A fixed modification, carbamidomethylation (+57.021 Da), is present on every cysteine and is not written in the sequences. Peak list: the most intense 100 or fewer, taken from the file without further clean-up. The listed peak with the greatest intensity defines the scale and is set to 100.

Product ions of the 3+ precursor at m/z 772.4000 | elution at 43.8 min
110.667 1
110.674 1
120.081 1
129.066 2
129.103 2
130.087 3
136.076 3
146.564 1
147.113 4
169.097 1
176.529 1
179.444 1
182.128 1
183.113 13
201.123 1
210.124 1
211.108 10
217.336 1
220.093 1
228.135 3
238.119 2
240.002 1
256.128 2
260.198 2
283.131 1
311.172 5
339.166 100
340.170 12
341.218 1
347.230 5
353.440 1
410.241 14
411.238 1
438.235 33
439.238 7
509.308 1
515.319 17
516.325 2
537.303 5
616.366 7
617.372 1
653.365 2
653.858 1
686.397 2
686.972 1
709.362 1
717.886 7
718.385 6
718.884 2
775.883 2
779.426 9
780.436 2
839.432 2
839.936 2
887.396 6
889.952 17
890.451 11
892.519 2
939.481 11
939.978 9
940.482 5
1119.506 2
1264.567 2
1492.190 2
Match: [Gln->pyro-Glu]-QVQVVTQDEREQLYTPASLK
Confidence: 0.99
Could also be: none
Chemical formula: C101H163N27O35
Mass error: -1.0 ppm
Matched intensity: 91%
Backbone bonds with an ion: 14 of 19
Protein's organism: Homo sapiens
Order not fixed by the main ion series: Q1-V2, Q7-D8, R10-Q12, P16-A17
Annotation: 129.103: y1-H2O | 130.087: y1-NH3 | 136.076: imm. Y | 147.113: y1 | 169.097: PA internal | 183.113: a2 | 201.123: y4-NH3++ | 211.108: b2 | 228.135: VQ internal | 238.119: PAS-H2O internal | 256.128: PAS internal | 260.198: y2 | 311.172: a3 | 339.166: b3 | 340.170: b3 isotope | 347.230: y3 | 410.241: a4 | 438.235: b4 | 439.238: b4 isotope | 509.308: a5 | 515.319: y5 | 516.325: y5 isotope | 537.303: b5 | 616.366: y6 | 617.372: y6 isotope | 653.365: y11++ | 709.362: y12-NH3++ | 717.886: y12++ | 718.385: y12++ isotope | 718.884: y12++ 2nd isotope | 779.426: y7 | 780.436: y7 isotope | 839.432: y14++ | 839.936: y14++ isotope | 889.952: y15++ | 890.451: y15++ isotope | 892.519: y8 | 939.481: y16++ | 939.978: y16++ isotope | 940.482: y16++ 2nd isotope

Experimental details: The sample analysed here came from Homo sapiens. The fragmentation method was HCD.